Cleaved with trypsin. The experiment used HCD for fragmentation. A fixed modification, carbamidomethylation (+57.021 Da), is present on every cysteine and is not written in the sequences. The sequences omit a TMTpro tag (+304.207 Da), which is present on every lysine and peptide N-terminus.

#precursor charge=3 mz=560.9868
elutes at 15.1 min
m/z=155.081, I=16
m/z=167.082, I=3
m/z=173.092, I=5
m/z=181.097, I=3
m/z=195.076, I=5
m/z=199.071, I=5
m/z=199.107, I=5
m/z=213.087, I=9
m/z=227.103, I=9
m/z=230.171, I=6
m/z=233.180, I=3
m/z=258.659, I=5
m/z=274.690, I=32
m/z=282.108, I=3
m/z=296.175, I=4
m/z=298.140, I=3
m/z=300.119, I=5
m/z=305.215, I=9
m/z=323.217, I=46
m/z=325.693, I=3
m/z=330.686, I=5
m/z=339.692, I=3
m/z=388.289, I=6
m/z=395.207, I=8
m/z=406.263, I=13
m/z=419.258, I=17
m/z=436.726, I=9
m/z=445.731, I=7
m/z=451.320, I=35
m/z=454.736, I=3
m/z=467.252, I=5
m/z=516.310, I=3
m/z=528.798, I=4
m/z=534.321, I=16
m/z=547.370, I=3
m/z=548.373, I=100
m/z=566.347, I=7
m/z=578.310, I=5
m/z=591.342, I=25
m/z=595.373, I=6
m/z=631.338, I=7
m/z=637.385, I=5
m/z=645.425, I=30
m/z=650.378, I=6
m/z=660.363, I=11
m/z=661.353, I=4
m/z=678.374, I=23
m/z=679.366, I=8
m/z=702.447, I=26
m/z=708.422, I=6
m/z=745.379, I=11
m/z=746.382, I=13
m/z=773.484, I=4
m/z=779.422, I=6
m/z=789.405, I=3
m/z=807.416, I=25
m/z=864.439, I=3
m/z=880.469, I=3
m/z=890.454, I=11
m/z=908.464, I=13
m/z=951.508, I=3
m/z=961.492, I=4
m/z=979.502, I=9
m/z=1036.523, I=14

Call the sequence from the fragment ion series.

The precursor sits at m/z 560.9868 with charge 3+, so the neutral mass is 1679.939 Da.

y series read C-terminus first; origin at water plus a proton (19.018):
y1 451.320: +432.302 = K(+304.21)
y2 548.373: +97.053 = P
y3 645.425: +97.052 = P
y4 702.447: +57.022 = G
y5 773.484: +71.037 = A
Intact peptide (MH+) less the final y ion: 907.46 = an unread stretch

In the b series, reading runs from the N-terminus and begins at a proton (1.007):
b1 406.263: +405.256 = T with the terminal +304.21
b2 534.321: +128.058 = Q
b3 591.342: +57.021 = G
b4 678.374: +87.032 = S
b5 807.416: +129.042 = E
b6 908.464: +101.048 = T
b7 979.502: +71.038 = A
b8 1036.523: +57.021 = G
Last b ion to MH+ minus water: 626.41 = an unread stretch

Peptide matched to the spectrum: TQGSETAGPPK, computed mass 1679.934 Da.

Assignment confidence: 99%
Labelled peaks: 155.081 [GP internal] | 173.092 [TA internal] | 274.690 [y2^2+] | 305.215 [whole tag] | 323.217 [y3^2+] | 406.263 [b1] | 451.320 [y1] | 516.310 [b2-H2O] | 534.321 [b2] | 548.373 [y2] | 591.342 [b3] | 645.425 [y3] | 650.378 [a4] | 660.363 [b4-H2O] | 661.353 [b4-NH3] | 678.374 [b4] | 702.447 [y4] | 773.484 [y5] | 779.422 [a5] | 789.405 [b5-H2O] | 807.416 [b5] | 880.469 [a6] | 890.454 [b6-H2O] | 908.464 [b6] | 951.508 [a7] | 961.492 [b7-H2O] | 979.502 [b7] | 1036.523 [b8]